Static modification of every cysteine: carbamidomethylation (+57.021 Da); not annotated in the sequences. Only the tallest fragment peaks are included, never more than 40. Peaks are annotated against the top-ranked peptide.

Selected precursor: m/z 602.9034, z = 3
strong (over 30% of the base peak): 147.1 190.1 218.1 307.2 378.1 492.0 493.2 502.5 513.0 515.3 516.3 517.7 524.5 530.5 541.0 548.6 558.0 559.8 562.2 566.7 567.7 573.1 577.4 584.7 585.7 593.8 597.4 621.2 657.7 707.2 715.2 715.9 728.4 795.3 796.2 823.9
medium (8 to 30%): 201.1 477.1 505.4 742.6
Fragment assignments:
147.1 → y(1)
307.2 → y(2)
621.2 → y(5)
515.3 → y(8)^2
573.1 → y(9)^2
657.7 → y(11)^2
795.3 → y(13)^2
823.9 → y(14)^2
218.1 → b(2)
493.2 → b(4)
593.8 → b(10)^2
201.1 → b(2)-NH3
742.6 → b(13)-NH3^2
378.1 → b(3) or y(3)
477.1 → b(12)^3 or y(12)^3
715.2 → b(12)^2 or y(12)^2
Peptide: CGCDLGDRHDENACK 99%
Modified residues: only the fixed ones
Chemical formula: C67H107N25O28S3
Mass error: +0.2 ppm
Cleavages seen: 8 of 14
Precursor neutral mass: 1805.688 Da
Order not fixed by the main ion series: C3-D4, L5-G6, R8-D10, E11-A13

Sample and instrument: This one is from Plasmodium berghei anka. The sample: strain: ANKA; extract: anti-HA co-immunoprecipitation. Fragment m/z values are accurate only to about 0.5.